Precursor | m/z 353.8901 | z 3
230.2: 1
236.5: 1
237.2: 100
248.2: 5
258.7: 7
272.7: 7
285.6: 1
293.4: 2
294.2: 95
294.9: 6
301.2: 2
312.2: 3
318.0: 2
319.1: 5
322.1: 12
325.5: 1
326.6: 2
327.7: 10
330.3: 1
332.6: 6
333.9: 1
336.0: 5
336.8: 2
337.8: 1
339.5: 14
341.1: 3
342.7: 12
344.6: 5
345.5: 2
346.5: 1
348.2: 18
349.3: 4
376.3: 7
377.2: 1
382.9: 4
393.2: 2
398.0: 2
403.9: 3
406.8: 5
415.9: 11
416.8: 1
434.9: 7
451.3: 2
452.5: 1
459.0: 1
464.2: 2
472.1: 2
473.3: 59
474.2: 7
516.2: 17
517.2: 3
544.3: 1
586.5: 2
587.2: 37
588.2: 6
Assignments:
376.3,y1
342.7,b6++
301.2,a1
237.2,y2++ or b3++
294.2,y4++ or b5++
473.3,y2 or b3
587.2,b5 or y4
348.2,prec-H2O+++
377.2,y1 isotope
Top hit: (tmt)-VSGGGPK(tmt)
Confidence: 70%
Observed mass: 1058.648 Da

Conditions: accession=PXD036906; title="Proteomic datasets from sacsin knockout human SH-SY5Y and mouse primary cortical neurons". The sample material stems from Mus musculus. Digested with trypsin. MS2 fragmentation method: CID. Low-resolution MS/MS; allow 0.5 m/z on fragment masses.